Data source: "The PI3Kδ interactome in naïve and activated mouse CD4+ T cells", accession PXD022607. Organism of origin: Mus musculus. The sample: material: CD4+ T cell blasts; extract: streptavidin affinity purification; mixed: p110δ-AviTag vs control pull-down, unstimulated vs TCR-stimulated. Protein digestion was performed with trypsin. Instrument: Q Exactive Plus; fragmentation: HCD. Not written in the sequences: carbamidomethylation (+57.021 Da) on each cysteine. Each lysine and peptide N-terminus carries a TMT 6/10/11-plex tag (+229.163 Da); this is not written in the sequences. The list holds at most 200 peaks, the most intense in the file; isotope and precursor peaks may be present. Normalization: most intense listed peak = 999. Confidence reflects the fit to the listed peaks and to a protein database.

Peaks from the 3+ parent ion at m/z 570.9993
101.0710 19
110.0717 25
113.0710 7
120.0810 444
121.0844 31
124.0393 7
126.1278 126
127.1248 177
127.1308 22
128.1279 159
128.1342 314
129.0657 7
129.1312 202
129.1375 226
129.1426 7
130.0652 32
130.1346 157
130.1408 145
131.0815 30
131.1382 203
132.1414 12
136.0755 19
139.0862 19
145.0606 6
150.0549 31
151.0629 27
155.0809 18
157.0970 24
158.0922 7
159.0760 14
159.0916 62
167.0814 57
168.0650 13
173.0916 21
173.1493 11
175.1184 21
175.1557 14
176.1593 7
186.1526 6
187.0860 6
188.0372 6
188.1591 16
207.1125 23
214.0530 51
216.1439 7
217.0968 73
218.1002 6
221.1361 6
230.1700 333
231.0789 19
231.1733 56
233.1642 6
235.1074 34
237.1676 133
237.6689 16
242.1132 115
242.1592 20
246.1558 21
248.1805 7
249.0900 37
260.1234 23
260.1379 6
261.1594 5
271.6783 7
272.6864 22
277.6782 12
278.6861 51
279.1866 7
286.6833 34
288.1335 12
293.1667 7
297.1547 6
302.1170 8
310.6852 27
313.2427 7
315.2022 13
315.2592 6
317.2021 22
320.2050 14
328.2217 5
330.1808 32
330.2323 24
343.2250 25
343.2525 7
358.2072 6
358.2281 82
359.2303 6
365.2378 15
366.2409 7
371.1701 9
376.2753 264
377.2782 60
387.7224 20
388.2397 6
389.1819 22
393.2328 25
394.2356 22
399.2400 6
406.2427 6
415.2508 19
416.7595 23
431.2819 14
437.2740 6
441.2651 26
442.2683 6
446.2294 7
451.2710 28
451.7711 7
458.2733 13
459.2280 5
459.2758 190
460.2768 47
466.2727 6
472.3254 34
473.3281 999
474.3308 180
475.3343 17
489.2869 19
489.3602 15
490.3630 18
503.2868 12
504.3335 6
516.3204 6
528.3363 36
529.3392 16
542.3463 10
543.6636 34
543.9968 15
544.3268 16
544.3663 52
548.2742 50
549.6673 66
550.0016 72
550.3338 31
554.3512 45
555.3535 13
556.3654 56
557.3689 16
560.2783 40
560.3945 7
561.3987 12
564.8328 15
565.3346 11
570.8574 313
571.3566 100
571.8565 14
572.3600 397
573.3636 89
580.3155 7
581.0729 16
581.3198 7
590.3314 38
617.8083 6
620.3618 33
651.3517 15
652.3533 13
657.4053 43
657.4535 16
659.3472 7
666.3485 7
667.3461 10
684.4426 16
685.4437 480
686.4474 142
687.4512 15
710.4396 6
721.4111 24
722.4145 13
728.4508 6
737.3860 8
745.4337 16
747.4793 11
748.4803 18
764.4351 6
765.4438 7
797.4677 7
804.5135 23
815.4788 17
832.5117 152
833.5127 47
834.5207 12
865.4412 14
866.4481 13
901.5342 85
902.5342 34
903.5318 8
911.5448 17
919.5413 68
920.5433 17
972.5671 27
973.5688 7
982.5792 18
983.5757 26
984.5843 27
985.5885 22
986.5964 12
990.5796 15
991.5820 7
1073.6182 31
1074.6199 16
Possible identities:
1. QTLLFSATM[Oxidation]PK, 0.99
PTMs: oxidation on M9 | Elemental formula: C72[13C]8H133N15[15N]2O21S | Precursor mass error: -1.8 ppm | Intensity explained: 72% | Cleavages seen: 9 of 10 | From protein: Probable ATP-dependent RNA helicase DDX41 (Ddx41, Q91VN6) | Location: 370-380 | Organism: Mus musculus | Precursor neutral mass: 1709.976 Da
Explained peaks:
y1	376.2753
y2	473.3281
y2^2	237.1676
y3	620.3618
y3^2	310.6852
y4	721.4111
b1	358.2281
b2	459.2758
b4	685.4437
b5	832.5117
b6	919.5413
b7	990.5796
y3-64	556.3654
y3-64^2	278.6861
y5-64	728.4508
y5-18^2	387.7224
b2-18	441.2651
b3-18	554.3512
b5-17	815.4788
b6-18	901.5342
b7-18	972.5671
b8-18	1073.6182
a1	330.2323
a2	431.2819
a3	544.3663
a4	657.4535
a5	804.5135
p-64^3	549.6673
int SA-28	131.0815
int AT-18	155.0809
int SA	159.0760
int AT	173.0916
int FS-28	207.1125
int FS-18	217.0968
int TM[Oxidation]-18	231.0789
int LF-28	233.1642
int FS	235.1074
int SAT-18	242.1132
int TM[Oxidation]	249.0900
int SAT	260.1234
int LF	261.1594
int TLL	328.2217
imm(Q)	101.0710
imm(F)	120.0810
intact tag	230.1700
tag reporter	126.1278
tag reporter	127.1248
tag reporter	127.1308
tag reporter	128.1279
tag reporter	128.1342
tag reporter	129.1312
tag reporter	129.1375
tag reporter	129.1426
tag reporter	130.1346
tag reporter	130.1408
tag reporter	131.1382
imm(F) 13C	121.0844
tag reporter 13C	132.1414
int FS-18 13C	218.1002
intact tag 13C	231.1733
y2^2 13C	237.6689
y3-64^2 13C	279.1866
b1 13C	359.2303
y1 13C	377.2782
b2-18 13C	442.2683
b2 13C	460.2768
y2 13C	474.3308
y2 13C2	475.3343
p-64^3 13C	550.0016
p-64^3 13C2	550.3338
b3-18 13C	555.3535
y3-64 13C	557.3689
b4 13C	686.4474
b4 13C2	687.4512
y4 13C	722.4145
b5 13C	833.5127
b5 13C2	834.5207
b6-18 13C	902.5342
b6-18 13C2	903.5318
b6 13C	920.5433
b7-18 13C	973.5688
b7 13C	991.5820
b8-18 13C	1074.6199